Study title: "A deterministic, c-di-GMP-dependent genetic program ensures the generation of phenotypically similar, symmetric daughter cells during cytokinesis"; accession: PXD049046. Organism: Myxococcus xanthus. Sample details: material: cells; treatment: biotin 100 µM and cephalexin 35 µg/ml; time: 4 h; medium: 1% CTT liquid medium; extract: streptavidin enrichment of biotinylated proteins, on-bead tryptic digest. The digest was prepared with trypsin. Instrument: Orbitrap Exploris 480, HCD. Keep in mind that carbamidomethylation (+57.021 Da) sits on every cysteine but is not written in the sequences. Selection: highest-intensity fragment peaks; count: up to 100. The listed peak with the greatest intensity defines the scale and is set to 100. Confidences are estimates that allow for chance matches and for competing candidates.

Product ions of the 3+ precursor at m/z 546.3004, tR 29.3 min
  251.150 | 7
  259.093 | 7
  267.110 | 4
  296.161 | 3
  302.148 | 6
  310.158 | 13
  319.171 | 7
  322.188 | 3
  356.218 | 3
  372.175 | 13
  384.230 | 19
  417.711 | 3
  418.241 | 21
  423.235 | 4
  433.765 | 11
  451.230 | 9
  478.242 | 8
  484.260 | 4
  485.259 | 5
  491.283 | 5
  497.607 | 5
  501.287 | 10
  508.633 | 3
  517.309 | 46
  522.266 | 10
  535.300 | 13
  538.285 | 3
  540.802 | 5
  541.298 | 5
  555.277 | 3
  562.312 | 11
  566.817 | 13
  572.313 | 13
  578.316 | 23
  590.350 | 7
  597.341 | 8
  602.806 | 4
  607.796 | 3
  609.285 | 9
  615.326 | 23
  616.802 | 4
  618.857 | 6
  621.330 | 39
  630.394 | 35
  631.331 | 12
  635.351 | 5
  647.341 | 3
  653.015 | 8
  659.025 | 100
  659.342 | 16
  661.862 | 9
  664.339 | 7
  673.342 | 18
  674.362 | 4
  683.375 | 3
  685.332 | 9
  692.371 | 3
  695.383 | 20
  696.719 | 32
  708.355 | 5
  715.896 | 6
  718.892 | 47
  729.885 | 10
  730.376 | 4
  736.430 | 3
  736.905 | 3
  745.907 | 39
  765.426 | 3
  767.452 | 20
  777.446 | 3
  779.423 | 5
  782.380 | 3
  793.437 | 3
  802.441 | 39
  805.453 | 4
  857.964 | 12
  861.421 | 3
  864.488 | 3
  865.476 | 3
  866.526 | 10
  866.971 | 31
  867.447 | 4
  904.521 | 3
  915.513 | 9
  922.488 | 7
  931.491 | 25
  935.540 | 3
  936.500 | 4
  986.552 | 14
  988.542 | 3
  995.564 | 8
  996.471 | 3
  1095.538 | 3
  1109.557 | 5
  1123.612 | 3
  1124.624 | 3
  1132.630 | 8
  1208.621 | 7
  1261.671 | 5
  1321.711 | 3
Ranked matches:
  SLAELHALGIMK[+226.0776]K (medium)
  SLAELHALGIMKK[+226.0776] (very low)
Fragment matches (first sequence): 251.150 y2++, 322.188 int. LHA, 418.241 b8++, 451.230 int. AELH, 484.260 y2-NH3, 485.259 y7-NH3++, 501.287 y2, 562.312 y8++, 618.857 y9++, 674.362 y10-H2O++, 683.375 y10++, 718.892 y11++, 736.905 b12-H2O++, 745.907 b12++, 802.441 y5, 915.513 y6, 986.552 y7, 1123.612 y8, 1124.624 y8 isotope